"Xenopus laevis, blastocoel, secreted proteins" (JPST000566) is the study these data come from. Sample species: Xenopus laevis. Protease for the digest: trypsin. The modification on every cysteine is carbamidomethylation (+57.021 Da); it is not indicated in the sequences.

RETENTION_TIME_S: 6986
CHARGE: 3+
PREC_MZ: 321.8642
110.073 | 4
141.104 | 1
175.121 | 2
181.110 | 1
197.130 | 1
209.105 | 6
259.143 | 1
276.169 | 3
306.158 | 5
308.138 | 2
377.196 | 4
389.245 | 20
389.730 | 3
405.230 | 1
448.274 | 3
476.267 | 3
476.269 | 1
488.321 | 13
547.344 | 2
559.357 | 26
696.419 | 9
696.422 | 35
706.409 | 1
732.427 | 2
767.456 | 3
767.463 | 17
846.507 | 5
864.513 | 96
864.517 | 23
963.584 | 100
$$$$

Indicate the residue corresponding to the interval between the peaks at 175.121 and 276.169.
The gap equals 101.048 and corresponds to threonine (T), which has a residue mass of 101.048.

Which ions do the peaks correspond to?
  175.121 y(1)
  276.169 y(2)
  389.245 y(3)
  488.321 y(4)
  559.357 y(5)
  696.419 y(6)
  767.456 y(7)
  864.513 y(8)
  197.130 b(2)
  405.230 b(4)
  476.267 b(5)
  259.143 y(2)-NH3
  846.507 y(8)-H2O
  448.274 a(5)
  963.584 precursor
  181.110 internal AH-CO
  209.105 internal AH
  306.158 internal PAH
  377.196 internal PAHA
  110.073 immonium H

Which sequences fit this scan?
1. VPAHAVLTR - 0.99

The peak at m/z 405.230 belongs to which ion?
The peak at m/z 405.230 comes from b(4), that is, the first 4 residues (VPAH), charge 1+.